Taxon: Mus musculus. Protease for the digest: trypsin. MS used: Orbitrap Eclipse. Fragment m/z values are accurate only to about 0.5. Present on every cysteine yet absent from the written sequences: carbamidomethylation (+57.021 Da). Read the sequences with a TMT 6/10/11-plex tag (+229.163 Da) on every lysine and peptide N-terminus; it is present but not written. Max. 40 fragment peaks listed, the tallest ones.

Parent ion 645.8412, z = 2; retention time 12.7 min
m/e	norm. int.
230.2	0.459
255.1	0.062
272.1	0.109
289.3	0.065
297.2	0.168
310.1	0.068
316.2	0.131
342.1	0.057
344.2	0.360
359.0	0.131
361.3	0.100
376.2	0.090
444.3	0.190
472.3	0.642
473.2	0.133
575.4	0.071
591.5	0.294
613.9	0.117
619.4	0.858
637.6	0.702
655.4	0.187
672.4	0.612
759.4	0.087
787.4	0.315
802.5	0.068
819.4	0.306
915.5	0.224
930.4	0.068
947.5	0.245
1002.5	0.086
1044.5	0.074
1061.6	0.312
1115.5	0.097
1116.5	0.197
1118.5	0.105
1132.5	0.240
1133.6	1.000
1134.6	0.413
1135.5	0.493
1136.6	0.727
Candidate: NQFPAQSNR
Estimated confidence: 0.99
Modifications: only the fixed ones
Precursor error: -0.1 ppm
Bonds covered: 8 of 8
From protein: Acid sphingomyelinase-like phosphodiesterase 3b (Smpdl3b, P58242)
Labelled peaks: 289.3 = y2; 376.2 = y3; 575.4 = y5; 672.4 = y6; 819.4 = y7; 947.5 = y8; 344.2 = b1; 472.3 = b2; 619.4 = b3; 787.4 = b5; 915.5 = b6; 1002.5 = b7; 1116.5 = b8; 272.1 = y2-NH3; 655.4 = y6-NH3; 802.5 = y7-NH3; 930.4 = y8-NH3; 316.2 = a1; 444.3 = a2; 591.5 = a3; 759.4 = a5; 473.2 = b2 M+1